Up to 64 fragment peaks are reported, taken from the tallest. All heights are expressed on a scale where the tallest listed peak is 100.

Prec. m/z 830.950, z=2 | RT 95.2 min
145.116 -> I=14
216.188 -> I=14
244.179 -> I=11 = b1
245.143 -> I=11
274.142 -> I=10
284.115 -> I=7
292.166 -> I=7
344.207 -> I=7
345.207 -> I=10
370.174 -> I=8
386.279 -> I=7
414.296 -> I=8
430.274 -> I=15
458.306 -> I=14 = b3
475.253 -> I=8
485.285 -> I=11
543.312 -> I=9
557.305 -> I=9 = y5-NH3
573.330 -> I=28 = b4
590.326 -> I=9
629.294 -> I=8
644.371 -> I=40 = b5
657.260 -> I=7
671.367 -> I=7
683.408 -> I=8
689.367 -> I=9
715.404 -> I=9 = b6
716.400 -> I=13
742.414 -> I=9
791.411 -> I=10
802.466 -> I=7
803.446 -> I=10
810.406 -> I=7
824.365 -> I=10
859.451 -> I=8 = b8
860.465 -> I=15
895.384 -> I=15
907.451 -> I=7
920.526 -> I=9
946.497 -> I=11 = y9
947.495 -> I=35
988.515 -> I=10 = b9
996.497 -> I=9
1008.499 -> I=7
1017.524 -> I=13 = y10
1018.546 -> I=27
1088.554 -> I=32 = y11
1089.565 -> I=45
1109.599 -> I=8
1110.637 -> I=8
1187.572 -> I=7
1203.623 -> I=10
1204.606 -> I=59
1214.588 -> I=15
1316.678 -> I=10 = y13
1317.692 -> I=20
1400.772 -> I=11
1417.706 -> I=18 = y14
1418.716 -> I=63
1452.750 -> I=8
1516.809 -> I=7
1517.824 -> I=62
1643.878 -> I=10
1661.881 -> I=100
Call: (itraq4)-VTLDAASGEVQALSR
Probability: 99%
Formula: C67[13C]3H121N20[15N]O25; Protein match: Type I polyketide synthase (DN052_11300, A0A2W1KGV0); Position in protein: 979-993; Organism: Acidithiobacillus ferrooxidans; Observed mass: 1659.885 Da

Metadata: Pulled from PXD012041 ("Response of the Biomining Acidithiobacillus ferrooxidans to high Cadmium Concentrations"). The sample under study is from Acidithiobacillus ferrooxidans ATCC 53993. Recorded for this sample: strain: ATCC 53993; material: cells; itraq mix: control (114), adapted to 100 mM CdSO4 (115), 60 min shock in 75 mM CdSO4 (116). For digestion, trypsin was used. The measurements were made on TripleTOF 5600.